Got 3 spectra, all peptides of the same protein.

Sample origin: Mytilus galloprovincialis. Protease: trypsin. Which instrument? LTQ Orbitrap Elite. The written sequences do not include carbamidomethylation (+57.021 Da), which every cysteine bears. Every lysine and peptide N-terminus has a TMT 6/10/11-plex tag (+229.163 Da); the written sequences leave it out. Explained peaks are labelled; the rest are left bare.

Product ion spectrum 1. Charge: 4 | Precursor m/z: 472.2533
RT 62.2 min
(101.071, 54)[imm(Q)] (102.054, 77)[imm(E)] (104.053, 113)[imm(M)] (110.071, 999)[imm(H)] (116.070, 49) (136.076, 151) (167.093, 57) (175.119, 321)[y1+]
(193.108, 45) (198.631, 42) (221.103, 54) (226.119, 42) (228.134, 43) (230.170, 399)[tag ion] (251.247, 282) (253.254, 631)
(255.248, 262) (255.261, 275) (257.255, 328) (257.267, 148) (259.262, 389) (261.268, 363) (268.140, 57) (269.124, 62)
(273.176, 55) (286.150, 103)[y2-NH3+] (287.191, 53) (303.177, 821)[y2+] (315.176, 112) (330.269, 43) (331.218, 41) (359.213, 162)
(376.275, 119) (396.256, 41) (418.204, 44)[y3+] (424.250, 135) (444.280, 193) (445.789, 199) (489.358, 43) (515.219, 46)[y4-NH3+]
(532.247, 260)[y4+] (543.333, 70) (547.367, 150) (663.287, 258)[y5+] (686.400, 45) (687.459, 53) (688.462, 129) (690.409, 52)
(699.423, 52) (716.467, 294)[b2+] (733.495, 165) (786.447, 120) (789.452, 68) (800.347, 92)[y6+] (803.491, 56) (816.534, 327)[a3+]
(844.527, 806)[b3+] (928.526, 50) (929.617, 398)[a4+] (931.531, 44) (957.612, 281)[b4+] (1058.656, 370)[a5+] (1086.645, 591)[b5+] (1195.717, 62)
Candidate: KEQLEHMNDQR
Conf.: 98%

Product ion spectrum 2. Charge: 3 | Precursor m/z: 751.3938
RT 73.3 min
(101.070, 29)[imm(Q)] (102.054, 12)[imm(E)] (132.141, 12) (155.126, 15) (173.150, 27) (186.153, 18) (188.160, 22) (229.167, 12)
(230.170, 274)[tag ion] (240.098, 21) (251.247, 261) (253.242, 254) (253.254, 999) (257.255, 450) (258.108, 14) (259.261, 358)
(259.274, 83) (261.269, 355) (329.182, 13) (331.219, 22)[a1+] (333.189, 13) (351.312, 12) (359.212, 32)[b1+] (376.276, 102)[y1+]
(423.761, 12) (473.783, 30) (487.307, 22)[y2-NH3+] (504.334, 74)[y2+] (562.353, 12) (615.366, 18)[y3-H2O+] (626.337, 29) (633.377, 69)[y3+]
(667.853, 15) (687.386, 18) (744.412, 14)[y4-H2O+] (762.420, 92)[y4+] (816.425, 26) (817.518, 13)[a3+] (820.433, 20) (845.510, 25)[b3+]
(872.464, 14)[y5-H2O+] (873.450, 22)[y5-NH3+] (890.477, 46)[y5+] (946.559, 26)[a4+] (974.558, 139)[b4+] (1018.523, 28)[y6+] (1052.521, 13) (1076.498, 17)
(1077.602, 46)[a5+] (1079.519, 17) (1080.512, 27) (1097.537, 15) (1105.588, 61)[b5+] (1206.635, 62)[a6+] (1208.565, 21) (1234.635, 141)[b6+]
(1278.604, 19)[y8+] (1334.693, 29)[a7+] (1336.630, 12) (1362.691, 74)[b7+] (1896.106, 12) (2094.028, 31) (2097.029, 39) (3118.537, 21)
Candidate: EKEEMEQQEEQK
Conf.: 99%

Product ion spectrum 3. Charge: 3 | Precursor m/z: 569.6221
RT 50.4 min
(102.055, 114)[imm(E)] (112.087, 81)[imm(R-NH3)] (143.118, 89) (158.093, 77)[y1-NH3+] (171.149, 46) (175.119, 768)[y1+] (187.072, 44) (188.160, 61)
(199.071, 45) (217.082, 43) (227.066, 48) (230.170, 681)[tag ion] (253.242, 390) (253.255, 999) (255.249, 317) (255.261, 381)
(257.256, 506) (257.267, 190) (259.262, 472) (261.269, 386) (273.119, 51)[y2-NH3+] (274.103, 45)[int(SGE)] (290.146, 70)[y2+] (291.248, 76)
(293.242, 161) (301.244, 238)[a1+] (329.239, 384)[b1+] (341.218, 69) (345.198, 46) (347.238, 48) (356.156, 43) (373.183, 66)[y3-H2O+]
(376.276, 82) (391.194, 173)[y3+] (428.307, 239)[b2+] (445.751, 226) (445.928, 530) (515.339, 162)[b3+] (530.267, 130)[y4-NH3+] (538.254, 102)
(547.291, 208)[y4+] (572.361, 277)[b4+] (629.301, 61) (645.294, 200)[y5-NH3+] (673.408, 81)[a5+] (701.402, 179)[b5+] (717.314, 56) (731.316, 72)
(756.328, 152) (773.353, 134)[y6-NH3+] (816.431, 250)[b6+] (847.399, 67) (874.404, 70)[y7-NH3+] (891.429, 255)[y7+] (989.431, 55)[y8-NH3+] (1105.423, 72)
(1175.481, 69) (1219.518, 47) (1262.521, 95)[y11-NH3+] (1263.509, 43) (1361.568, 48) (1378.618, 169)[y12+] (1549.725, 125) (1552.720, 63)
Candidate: VVSGEDTQDRTDR
Conf.: 99%

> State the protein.
Eukaryotic translation initiation factor 3 subunit A (MGAL_10B047468, A0A8B6EYI6).

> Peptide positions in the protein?
VVSGEDTQDRTDR (131-143), KEQLEHMNDQR (575-585), EKEEMEQQEEQK (586-597).

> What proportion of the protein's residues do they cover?
4% of the sequence (36 out of 921 residues).